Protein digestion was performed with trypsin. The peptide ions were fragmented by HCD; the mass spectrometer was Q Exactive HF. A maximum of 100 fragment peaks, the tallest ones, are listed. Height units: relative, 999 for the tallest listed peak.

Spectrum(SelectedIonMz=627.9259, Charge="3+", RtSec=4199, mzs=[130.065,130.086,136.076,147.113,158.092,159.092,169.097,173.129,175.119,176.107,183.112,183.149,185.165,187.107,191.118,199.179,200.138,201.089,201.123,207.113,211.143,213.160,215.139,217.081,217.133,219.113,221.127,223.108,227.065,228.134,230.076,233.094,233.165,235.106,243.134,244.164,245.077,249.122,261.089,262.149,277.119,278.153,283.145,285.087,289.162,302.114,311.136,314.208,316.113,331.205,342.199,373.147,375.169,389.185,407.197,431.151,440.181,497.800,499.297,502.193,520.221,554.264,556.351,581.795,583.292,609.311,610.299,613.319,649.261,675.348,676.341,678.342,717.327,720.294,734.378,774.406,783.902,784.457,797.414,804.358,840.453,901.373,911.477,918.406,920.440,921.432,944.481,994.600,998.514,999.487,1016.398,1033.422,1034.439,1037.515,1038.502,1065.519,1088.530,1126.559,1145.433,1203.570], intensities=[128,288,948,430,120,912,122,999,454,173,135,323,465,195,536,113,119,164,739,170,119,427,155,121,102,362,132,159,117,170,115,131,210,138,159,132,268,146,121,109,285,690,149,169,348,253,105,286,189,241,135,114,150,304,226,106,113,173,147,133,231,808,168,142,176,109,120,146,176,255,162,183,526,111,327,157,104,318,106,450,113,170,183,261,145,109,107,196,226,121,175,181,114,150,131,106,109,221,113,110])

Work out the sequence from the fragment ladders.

Given a precursor m/z of 627.9259 and a charge of 3+, the neutral mass equals 1880.756 Da.

y ions in order from the C-terminus, measured from water plus a proton (19.018):
y1 147.113: +128.095 = K
y2 278.153: +131.040 = M
y3 407.197: +129.044 = E
y4 554.264: +147.067 = F
y5 717.327: +163.063 = Y
y6 804.358: +87.031 = S
y7 918.406: +114.048 = N
y8 1033.422: +115.016 = D
Spacing between the final y ion and MH+: 848.34 = a stretch of undetermined residues

The b ions, taken from the N-terminus, build up from a proton (1.007):
b2 219.113: +218.106 = a gap that may be A + F (this step gives no order)
b4 520.221: +301.108 = a gap that may be D + W (this step gives no order)
b5 649.261: +129.040 = E
b6 720.294: +71.033 = A

The complement of y 1033.422 lies 129.05 from b 720.294: E

What the steps support is <218.106><301.108>EAEDNSYFEMK; they leave the rest open.

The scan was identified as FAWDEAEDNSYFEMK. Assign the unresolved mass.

218.106: FA, 218.106 by calculation
301.108: WD, 301.106 by calculation
Calculated mass 1880.756 Da; observed 1880.756 Da.

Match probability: 99%
Ion assignments: y1 +K 147.113; y2 +M 278.153; y3 +E 407.197; y4 +F 554.264; y5 +Y 717.327; y6 +S 804.358; y7 +N 918.406; y8 +D 1033.422; b2 +FA 219.113; b4 +WD 520.221; b5 +E 649.261; b6 +A 720.294; y1-NH3 130.086; y3-H2O 389.185; y7-NH3 901.373; y8-NH3 1016.398; y9-NH3 1145.433; a2 191.118; internal DEA 316.113; internal YFE 440.181; internal AWDE 502.193; imm Y 136.076; imm W 159.092